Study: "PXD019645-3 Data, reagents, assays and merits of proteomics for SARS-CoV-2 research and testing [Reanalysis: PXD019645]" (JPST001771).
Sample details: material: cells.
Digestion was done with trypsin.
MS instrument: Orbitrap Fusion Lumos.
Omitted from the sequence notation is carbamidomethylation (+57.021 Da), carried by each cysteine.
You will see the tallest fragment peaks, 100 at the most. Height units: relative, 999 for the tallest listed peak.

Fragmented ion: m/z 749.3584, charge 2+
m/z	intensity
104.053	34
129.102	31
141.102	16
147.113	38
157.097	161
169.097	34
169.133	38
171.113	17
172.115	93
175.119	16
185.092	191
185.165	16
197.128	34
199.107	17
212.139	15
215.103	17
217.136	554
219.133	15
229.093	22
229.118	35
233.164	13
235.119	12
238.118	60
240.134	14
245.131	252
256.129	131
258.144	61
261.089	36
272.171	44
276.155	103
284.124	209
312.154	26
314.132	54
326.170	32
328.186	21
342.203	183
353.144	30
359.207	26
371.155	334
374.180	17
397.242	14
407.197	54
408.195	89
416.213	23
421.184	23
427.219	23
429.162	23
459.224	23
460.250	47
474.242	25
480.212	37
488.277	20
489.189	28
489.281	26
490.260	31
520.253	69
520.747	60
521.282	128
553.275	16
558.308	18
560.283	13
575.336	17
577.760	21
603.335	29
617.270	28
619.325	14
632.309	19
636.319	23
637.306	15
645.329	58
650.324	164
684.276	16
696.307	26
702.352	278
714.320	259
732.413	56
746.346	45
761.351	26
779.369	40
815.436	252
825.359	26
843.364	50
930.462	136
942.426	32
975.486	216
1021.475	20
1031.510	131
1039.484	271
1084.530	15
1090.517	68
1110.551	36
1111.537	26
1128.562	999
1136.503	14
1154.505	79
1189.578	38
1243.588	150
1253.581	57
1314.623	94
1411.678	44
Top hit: MIVDPVEPHGEM(ox)K
Confidence: probable
Next best: MIVDPVEPHGM(ox)EK (unlikely)
The peaks leave doubt about the order of one residue pair.
Modified residues: oxidation on M12; Theoretical neutral mass: 1496.7003 Da; Precursor error: +1.3 ppm; Share of listed intensity explained: 34%; Bonds covered: 9 of 12
Ion assignments for the first candidate: 147.113 y1 +K, 480.212 y4 +GEM(ox), 617.270 y5 +H, 714.320 y6 +P, 843.364 y7 +E, 942.426 y8 +V, 1039.484 y9 +P, 520.253 y9++, 1154.505 y10 +D, 577.760 y10++, 1253.581 y11 +V, 245.131 b2 +MI, 459.224 b4 +VD, 129.102 y1-H2O, 416.213 y4-CH4SO, 553.275 y5-CH4SO, 650.324 y6-CH4SO, 696.307 y6-H2O, 779.369 y7-CH4SO, 825.359 y7-H2O, 975.486 y9-CH4SO, 1021.475 y9-H2O, 1090.517 y10-CH4SO, 1136.503 y10-H2O, 1189.578 y11-CH4SO, 217.136 a2, 312.154 internal VDP, 326.170 internal PVE, 328.186 internal IVD, 421.184 internal EPHG, 560.283 internal PVEPH, 104.053 imm. M